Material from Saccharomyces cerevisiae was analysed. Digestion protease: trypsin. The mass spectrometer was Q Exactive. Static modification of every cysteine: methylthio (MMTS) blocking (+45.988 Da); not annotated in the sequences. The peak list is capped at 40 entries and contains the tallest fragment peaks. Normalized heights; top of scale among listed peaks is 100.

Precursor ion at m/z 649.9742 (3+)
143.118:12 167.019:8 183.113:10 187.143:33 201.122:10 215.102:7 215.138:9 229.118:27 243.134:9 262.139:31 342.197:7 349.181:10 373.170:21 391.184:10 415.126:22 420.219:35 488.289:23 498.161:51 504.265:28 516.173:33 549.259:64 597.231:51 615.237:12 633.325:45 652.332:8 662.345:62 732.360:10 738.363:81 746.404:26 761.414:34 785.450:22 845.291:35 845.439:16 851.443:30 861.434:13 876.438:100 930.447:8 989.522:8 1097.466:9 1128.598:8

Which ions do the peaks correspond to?
262.14 y2+, 391.18 y3+, 504.27 y4+, 738.36 y6+, 851.44 y7+, 633.33 b5+, 746.40 b6+, 861.43 b7+, 1097.47 b9+, 373.17 y3-H2O+, 930.45 b8-H2O+

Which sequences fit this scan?
KLDEFIDSCLSFLEDK
Chance of being right: 99%

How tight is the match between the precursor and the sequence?
Expected m/z 649.9741; deviation +0.1 ppm.